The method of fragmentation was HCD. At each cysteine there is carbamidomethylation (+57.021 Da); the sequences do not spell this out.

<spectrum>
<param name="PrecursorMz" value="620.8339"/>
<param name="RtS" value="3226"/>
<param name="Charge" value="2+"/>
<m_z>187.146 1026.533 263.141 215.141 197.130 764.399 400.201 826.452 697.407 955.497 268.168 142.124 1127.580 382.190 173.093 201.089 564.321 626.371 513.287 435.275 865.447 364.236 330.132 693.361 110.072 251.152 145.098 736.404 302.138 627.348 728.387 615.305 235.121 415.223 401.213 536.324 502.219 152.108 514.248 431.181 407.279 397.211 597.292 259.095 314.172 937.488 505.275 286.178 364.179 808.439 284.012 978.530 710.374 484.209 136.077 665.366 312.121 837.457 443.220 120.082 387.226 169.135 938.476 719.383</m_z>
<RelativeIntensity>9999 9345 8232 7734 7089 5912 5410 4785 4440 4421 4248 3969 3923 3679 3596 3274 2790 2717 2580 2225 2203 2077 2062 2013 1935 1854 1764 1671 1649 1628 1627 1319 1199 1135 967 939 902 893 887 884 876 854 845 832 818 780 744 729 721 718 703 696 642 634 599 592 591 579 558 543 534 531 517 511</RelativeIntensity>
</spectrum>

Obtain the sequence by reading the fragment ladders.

For the precursor at m/z 620.8339 in charge state 2+, the neutral mass is 1239.653 Da.

y ladder as read from the C-terminus, with water plus a proton (19.018) as the base:
y2 263.141: +244.123 = a gap that may be F + P, or L/I + M (this step gives no order)
y3 400.201: +137.060 = H
y4 513.287: +113.086 = L/I
y5 626.371: +113.084 = L/I
y6 697.407: +71.036 = A
y7 826.452: +129.045 = E
y8 955.497: +129.045 = E
y9 1026.533: +71.036 = A
y10 1127.580: +101.047 = T
Whole peptide (MH+) minus the last y ion: 113.08 = L/I

Here is the b series, read from the N-terminus and starting from a proton (1.007):
b2 215.141: +214.134 = a gap that may be L/I + T (this step gives no order)
b3 286.178: +71.037 = A
b4 415.223: +129.045 = E
b6 615.305: +200.082 = a gap that may be A + E (this step gives no order)
b7 728.387: +113.082 = L/I
b9 978.530: +250.143 = a gap that may be H + L/I (this step gives no order)
MH+ less water exceeds the last b ion by 244.12, corresponding to a gap that may be F + P, or L/I + M (this step gives no order)

Reading, N- to C-terminus: LTAEEALLH<244.123> (unresolved stretches are given as masses). Each L may be isoleucine.

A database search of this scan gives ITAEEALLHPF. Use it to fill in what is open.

244.123 Da is PF, whose residues add up to 244.121.
Peptide mass: 1239.650 Da (calculated).

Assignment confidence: 99%
Marked peaks:
110.072 → Imm-H
120.082 → Imm-F
145.098 → internal TA-CO
173.093 → internal TA
187.146 → a_2
197.130 → b_2-H2O
201.089 → internal AE
215.141 → b_2
235.121 → internal HP
251.152 → internal LH
259.095 → internal EE
263.141 → y_2
268.168 → b_3-H2O
286.178 → b_3
302.138 → internal TAE
312.121 → internal AEE-H2O
314.172 → internal EAL
330.132 → internal AEE
364.236 → internal LLH
382.190 → y_3-H2O
387.226 → a_4
397.211 → b_4-H2O
400.201 → y_3
415.223 → b_4
431.181 → internal TAEE
435.275 → internal ALLH
443.220 → internal EEAL
513.287 → y_4
597.292 → b_6-H2O
615.305 → b_6
626.371 → y_5
697.407 → y_6
710.374 → b_7-H2O
728.387 → b_7
808.439 → y_7-H2O
826.452 → y_7
937.488 → y_8-H2O
955.497 → y_8
978.530 → b_9
1026.533 → y_9
1127.580 → y_10